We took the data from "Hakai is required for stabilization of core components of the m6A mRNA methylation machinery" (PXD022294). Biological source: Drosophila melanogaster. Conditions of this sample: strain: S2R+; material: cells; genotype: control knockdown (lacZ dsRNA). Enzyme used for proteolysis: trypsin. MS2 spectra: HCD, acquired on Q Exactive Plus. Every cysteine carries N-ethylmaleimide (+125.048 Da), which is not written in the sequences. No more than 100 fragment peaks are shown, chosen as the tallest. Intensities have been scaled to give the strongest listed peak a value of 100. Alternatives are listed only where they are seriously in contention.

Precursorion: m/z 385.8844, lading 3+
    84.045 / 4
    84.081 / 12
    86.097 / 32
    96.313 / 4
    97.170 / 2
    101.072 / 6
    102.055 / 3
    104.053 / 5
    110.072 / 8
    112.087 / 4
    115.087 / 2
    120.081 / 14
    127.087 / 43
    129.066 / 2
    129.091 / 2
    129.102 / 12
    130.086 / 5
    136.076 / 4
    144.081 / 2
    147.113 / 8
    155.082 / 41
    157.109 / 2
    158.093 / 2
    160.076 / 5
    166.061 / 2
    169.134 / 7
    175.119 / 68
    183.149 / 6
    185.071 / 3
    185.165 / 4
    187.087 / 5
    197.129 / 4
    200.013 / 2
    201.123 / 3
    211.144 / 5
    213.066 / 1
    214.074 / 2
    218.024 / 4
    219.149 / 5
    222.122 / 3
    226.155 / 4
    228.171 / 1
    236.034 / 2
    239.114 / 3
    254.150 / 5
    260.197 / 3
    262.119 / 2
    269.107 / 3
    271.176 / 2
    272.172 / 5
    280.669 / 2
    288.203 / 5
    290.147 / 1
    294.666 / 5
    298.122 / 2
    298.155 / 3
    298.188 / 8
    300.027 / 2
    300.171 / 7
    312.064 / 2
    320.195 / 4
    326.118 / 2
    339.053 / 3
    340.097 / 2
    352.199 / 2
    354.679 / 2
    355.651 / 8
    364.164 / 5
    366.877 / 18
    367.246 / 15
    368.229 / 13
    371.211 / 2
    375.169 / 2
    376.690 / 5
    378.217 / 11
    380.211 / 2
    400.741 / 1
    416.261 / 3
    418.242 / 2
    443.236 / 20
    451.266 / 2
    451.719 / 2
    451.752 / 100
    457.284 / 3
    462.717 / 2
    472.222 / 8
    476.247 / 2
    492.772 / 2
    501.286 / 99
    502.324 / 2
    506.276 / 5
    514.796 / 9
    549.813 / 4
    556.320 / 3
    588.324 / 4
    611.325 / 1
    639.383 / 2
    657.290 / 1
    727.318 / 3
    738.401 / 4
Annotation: immonium R-NH3 112.087; immonium F 120.081; a2 127.087; b2 155.082; y1-H2O 157.109; y1-NH3 158.093; internal PV-CO 169.134; y1 175.119; internal PV 197.129; a3 226.155; b3 254.150; internal FN 262.119; y2 272.172; y9+++ 366.877; y6++ 378.217; precursor-NH3+++ 380.211; y7-NH3++ 443.236; y7++ 451.752; y8-NH3++ 492.772; y8++ 501.286; y9++ 549.813; y6-NH3 738.401
Candidates:
1. GPVFNNVRPR 98%
PTMs: none
Formula: C51H82N18O13
Theoretical neutral mass: 1154.6309 Da
Explained intensity: 58%
Bond coverage: 6 of 9
Protein's organism: Drosophila melanogaster
Measured neutral mass: 1154.631 Da